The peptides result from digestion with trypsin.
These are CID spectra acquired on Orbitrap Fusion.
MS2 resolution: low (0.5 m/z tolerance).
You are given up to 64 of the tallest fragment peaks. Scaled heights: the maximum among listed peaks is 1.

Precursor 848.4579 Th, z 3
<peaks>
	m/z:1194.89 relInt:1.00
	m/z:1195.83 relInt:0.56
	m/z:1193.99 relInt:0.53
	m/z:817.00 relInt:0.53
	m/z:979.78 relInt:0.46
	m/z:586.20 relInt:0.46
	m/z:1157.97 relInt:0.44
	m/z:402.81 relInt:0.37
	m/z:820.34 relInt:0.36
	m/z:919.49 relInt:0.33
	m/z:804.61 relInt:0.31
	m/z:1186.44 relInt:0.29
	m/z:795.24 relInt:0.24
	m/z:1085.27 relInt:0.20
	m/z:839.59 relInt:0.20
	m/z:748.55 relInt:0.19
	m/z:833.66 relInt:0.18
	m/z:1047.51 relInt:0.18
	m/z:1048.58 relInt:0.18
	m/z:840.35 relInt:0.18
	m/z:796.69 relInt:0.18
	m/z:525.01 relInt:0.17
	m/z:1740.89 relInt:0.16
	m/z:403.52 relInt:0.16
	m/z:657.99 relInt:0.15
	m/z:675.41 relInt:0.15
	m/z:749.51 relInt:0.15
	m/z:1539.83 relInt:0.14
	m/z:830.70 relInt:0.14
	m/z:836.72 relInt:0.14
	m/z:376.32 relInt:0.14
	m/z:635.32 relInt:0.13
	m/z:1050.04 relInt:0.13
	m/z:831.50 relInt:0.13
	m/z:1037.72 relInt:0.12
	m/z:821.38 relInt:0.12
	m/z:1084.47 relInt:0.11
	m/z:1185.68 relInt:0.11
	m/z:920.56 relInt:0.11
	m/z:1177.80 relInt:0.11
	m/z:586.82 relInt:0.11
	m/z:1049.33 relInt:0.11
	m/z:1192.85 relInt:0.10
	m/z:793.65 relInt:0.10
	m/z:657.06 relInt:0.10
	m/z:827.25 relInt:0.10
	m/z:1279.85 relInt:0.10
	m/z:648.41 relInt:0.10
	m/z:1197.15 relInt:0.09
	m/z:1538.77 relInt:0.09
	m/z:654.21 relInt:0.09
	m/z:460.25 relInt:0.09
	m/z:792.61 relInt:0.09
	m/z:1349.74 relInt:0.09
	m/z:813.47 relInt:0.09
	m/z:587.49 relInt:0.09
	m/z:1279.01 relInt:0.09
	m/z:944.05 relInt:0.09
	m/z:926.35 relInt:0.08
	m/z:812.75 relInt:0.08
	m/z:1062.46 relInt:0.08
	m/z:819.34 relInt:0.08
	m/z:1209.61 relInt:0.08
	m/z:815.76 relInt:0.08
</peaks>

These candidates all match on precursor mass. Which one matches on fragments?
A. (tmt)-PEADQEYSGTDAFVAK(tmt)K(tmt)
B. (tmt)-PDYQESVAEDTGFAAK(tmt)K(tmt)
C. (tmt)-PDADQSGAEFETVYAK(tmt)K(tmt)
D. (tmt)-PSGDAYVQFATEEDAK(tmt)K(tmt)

(tmt)-PSGDAYVQFATEEDAK(tmt)K(tmt), option D.

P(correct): 99%
What each peak is:
376.32  y1
402.81  y3++
460.25  y4++ or b7++
586.20  b4
675.41  y8++
748.55  b12++
804.61  y3
812.75  b13++ or y10++
820.34  b6
821.38  b6 isotope
919.49  y4 or b7
944.05  y12++
979.78  y13++
1047.51  b8
1084.47  b16++
1177.80  y6
1349.74  y8